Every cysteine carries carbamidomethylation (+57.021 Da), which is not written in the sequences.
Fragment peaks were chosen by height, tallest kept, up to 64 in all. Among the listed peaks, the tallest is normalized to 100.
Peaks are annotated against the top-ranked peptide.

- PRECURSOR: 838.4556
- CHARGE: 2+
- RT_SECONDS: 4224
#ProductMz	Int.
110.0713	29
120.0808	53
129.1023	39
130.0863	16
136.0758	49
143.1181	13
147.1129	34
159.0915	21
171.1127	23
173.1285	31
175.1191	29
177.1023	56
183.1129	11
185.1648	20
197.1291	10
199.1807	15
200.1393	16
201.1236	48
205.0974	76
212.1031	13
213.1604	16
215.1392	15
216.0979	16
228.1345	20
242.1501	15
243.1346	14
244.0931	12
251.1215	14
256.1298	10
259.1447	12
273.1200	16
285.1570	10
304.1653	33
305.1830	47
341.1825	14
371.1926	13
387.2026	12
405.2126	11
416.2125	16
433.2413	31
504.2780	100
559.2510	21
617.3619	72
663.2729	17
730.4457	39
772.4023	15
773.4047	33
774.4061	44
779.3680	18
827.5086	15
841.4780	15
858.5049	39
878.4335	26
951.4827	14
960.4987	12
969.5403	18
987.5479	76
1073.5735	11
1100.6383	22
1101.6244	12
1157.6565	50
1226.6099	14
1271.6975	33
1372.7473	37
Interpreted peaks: 147.1129 (y_1 +K), 305.1830 (y_3 +GT), 433.2413 (y_4 +Q), 504.2780 (y_5 +A), 617.3619 (y_6 +I), 730.4457 (y_7 +I), 858.5049 (y_8 +Q), 987.5479 (y_9 +E), 1100.6383 (y_10 +L), 1157.6565 (y_11 +G), 1271.6975 (y_12 +N), 1372.7473 (y_13 +T), 205.0974 (b_2 +GF), 304.1653 (b_3 +V), 405.2126 (b_4 +T), 129.1023 (y_1-H2O), 130.0863 (y_1-NH3), 416.2125 (y_4-NH3), 841.4780 (y_8-NH3), 969.5403 (y_9-H2O), 387.2026 (b_4-H2O), 559.2510 (b_6-NH3), 177.1023 (a_2), 143.1181 (GL-CO internal), 171.1127 (GL internal), 173.1285 (VT-CO internal), 183.1129 (VT-H2O internal), 201.1236 (VT internal), 215.1392 (LE-CO internal), 216.0979 (TN internal), 242.1501 (QI internal), 243.1346 (LE internal), 273.1200 (TNG internal), 285.1570 (NGL internal), 371.1926 (LEQ internal), 120.0808 (F immonium)
Peptide call: GFVTNGLEQIIAQGTK [0.99]
Modifications: none
Error: +1.5 ppm
Cleavages seen: 13 of 15
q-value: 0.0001

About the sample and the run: Digestion enzyme: trypsin. Precursors were fragmented using HCD; instrument: Orbitrap Exploris 480.